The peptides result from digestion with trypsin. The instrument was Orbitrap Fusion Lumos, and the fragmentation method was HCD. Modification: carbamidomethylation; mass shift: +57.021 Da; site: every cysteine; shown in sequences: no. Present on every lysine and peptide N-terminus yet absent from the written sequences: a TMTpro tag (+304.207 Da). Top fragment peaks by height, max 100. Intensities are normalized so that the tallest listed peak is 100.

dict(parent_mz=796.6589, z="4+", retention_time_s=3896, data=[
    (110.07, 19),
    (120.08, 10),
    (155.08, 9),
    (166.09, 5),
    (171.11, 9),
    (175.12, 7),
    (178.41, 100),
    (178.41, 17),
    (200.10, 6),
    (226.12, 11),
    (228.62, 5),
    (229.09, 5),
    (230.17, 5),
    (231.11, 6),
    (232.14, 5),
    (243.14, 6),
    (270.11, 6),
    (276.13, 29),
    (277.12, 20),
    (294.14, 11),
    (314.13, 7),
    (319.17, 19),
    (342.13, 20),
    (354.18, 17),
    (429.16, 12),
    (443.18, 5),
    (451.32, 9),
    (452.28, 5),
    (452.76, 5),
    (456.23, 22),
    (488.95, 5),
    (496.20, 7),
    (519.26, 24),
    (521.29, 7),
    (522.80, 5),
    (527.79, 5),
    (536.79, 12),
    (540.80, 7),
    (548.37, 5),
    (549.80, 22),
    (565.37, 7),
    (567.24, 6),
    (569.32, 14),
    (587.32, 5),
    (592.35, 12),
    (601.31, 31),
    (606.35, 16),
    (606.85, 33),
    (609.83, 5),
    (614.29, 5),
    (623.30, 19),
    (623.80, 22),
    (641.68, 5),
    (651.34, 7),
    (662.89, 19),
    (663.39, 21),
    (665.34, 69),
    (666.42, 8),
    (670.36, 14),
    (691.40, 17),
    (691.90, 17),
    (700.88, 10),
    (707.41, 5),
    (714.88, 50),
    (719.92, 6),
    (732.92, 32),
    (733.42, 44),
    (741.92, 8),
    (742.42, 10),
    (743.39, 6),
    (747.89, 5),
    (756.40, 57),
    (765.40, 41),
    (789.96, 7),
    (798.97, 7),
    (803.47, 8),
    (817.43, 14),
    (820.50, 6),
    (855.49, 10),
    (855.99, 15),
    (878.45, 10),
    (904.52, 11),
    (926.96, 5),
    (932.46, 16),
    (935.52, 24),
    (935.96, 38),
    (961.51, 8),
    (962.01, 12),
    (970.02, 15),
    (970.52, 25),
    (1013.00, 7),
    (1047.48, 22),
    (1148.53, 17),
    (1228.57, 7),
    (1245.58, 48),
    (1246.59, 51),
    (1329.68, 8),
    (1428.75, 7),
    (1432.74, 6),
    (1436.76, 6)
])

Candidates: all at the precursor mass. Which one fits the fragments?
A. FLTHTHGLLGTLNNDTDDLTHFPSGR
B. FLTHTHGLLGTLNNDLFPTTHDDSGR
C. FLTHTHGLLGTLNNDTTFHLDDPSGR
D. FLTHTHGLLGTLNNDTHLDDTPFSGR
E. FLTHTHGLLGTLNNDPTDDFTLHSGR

Candidate E, FLTHTHGLLGTLNNDPTDDFTLHSGR. b and y ions matched: 19 for A, 19 for B, 19 for C, 19 for D and 27 for E.

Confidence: almost certain
Labelled peaks:
110.07	imm. H
120.08	imm. F
175.12	y1
228.62	y4^2
232.14	y2
314.13	internal DPT
319.17	y3
429.16	internal DPTD
452.28	b1
452.76	b5^2
456.23	y4
521.29	b6^2
540.80	b7-H2O^2
549.80	b7^2
565.37	b2
569.32	y5
606.35	b8^2
614.29	y11-H2O^2
623.30	y11^2
623.80	y11^2+i
662.89	b9^2
663.39	b9^2+i
666.42	b3
670.36	y6
691.40	b10^2
691.90	b10^2+i
732.92	b11-H2O^2
733.42	b11-H2O^2+i
741.92	b11^2
742.42	b11^2+i
803.47	b4
817.43	y7
855.49	b13^2
855.99	b13^2+i
904.52	b5
932.46	y8
961.51	b15-NH3^2
962.01	b15-NH3^2+i
970.02	b15^2
970.52	b15^2+i
1047.48	y9
1148.53	y10
1245.58	y11
1246.59	y11+i